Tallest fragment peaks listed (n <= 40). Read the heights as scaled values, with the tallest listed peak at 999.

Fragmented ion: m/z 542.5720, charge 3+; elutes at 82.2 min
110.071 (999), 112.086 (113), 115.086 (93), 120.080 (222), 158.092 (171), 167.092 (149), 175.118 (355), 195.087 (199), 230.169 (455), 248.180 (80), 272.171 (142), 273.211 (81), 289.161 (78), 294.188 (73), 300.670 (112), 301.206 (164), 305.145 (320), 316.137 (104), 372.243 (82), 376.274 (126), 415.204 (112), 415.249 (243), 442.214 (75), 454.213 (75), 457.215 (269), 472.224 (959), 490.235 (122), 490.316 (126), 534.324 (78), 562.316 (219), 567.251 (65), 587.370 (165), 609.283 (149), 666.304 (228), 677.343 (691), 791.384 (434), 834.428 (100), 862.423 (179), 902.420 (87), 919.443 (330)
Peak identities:
y1: 175.118
y3: 289.161
b1: 301.206
b2: 415.249
b3: 562.316
b4: 677.343
b5: 791.384
b6: 862.423
b7: 919.443
y1-NH3: 158.092
y5-H3PO4: 415.204
y6-H3PO4: 472.224
y7-H3PO4: 609.283
y7-H3PO4++: 305.145
y8-H3PO4: 666.304
b7-NH3: 902.420
a1: 273.211
a3: 534.324
a6: 834.428
GH-CO internal: 167.092
GH internal: 195.087
imm. H: 110.071
imm. R-NH3: 112.086
imm. F: 120.080
whole tag: 230.169
Putative peptide: [TMT6plex]-ANFDNAGHGGS[Phospho]GGR (prob. 0.99)
Mods: a TMT 6/10/11-plex tag on the N-terminus and phosphorylation on S11
Chemical formula: C60[13C]4H98N22[15N]O25P
Mass error: -0.3 ppm
Matched intensity: 81%
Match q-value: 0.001
Stretches of unproven order: H8-S11

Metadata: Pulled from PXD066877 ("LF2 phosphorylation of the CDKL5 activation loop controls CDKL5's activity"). Sample source (organism): Chlamydomonas reinhardtii. The peptides come from proteins digested with trypsin. Note that fragmentation was by HCD.